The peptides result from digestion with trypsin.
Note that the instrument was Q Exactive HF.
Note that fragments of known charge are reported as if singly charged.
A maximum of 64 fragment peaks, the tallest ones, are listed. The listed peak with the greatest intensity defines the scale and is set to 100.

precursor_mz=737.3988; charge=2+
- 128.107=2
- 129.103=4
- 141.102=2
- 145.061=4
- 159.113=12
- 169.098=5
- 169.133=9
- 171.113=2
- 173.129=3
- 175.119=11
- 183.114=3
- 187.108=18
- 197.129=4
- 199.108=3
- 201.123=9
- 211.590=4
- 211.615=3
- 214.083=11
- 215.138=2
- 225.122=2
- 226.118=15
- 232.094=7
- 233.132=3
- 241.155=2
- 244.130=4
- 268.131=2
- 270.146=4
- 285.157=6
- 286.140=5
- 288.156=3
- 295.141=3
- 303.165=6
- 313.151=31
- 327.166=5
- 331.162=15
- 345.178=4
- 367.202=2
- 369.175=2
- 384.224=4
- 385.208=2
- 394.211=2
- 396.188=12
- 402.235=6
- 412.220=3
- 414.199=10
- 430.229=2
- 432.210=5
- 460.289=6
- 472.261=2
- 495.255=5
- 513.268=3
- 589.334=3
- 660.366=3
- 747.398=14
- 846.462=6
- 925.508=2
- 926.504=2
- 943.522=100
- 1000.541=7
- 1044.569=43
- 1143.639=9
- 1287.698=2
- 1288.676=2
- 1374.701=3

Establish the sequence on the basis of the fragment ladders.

The neutral mass of the precursor (m/z 737.3988, 2+) is 1472.783 Da.

Reading the y ions from the C-terminus, with water plus a proton (19.018) as the start:
y1 175.119: +156.101 = R
y(n) 460.289: +285.170 = a gap of unknown composition
y(n) 589.334: +129.045 = E
y(n) 660.366: +71.032 = A
y(n) 747.398: +87.032 = S
y(n) 846.462: +99.064 = V
y(n) 943.522: +97.060 = P
y(n) 1044.569: +101.047 = T
y(n) 1143.639: +99.070 = V
y(n) 1287.698: +144.059 = possibly G + S
Delta (MH+ - last y): 186.09 = possibly W, or S + V

b ladder (N-terminus first), start = proton (1.007):
b2 187.108: +186.101 = possibly S + V
b3 244.130: +57.022 = G
b4 331.162: +87.032 = S
b5 430.229: +99.067 = V

These steps get as far as <gap 186.101>GSVTPVSAE<gap 285.170>R, leaving the gaps open.

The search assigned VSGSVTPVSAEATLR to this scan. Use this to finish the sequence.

186.101 = VS (calculated 186.100)
285.170 = ATL (calculated 285.169)
Whole peptide: calculated 1472.783 Da, measured 1472.783.

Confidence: 99%
Marked peaks:
| m/z | ion |
|---|---|
| 145.061 | internal-SG |
| 159.113 | a2 |
| 169.098 | b2-18 |
| 169.133 | internal-PV-28 |
| 171.113 | internal-TP-28 |
| 173.129 | internal-VT-28 |
| 175.119 | y1 |
| 183.114 | internal-VT-18 |
| 187.108 | b2 |
| 197.129 | internal-PV |
| 199.108 | internal-TP |
| 201.123 | internal-VT |
| 214.083 | internal-SGS-18 |
| 215.138 | internal-TL |
| 226.118 | b3-18 |
| 232.094 | internal-SGS |
| 244.130 | b3 |
| 270.146 | internal-SVT-18 |
| 288.156 | internal-SVT |
| 303.165 | a4 |
| 313.151 | b4-18 |
| 331.162 | b4 |
| 345.178 | internal-GSVT |
| 385.208 | internal-SVTP |
| 402.235 | a5 |
| 412.220 | b5-18 |
| 430.229 | b5 |
| 460.289 | y4 |
| 472.261 | y9(2+) |
| 513.268 | b6-18 |
| 589.334 | y5 |
| 660.366 | y6 |
| 747.398 | y7 |
| 846.462 | y8 |
| 925.508 | y9-18 |
| 926.504 | y9-17 |
| 943.522 | y9 |
| 1044.569 | y10 |
| 1143.639 | y11 |
| 1287.698 | y13 |